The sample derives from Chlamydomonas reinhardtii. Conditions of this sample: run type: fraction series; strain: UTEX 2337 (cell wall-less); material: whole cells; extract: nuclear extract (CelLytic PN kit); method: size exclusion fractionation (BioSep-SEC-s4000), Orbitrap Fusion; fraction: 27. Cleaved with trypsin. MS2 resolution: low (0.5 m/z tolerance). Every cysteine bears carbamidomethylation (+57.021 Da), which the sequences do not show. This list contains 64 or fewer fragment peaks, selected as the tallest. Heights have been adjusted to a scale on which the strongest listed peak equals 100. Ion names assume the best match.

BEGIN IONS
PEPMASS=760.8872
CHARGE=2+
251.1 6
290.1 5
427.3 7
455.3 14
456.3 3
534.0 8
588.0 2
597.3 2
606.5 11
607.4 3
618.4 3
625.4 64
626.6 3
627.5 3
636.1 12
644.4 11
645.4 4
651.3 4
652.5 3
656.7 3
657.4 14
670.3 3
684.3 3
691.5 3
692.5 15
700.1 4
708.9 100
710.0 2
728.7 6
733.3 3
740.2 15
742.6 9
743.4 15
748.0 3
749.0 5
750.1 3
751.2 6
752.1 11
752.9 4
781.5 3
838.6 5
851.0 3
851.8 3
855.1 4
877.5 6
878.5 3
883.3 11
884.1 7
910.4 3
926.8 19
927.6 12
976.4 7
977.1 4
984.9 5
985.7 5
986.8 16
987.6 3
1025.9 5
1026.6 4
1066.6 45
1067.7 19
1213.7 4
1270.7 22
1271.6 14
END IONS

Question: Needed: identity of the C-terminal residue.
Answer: Arginine (R).

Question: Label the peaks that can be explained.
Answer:
mz,ion
644.4,y6
781.5,y7
838.6,y8
1066.6,y10
534.0,y10 2+
1213.7,y11
1270.7,y12
636.1,y12 2+
692.5,y13 2+
251.1,b2
455.3,b4
877.5,b8
290.1,b3-H2O
427.3,a4
752.1,precursor-H2O 2+
456.3,b4 M+1
645.4,y6 M+1
878.5,b8 M+1
1067.7,y10 M+1

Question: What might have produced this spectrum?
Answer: HLGFPMGHPALMGR
ID confidence: near certain, 99%

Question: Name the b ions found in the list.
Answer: b2, b4 and b8.

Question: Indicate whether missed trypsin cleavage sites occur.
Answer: No.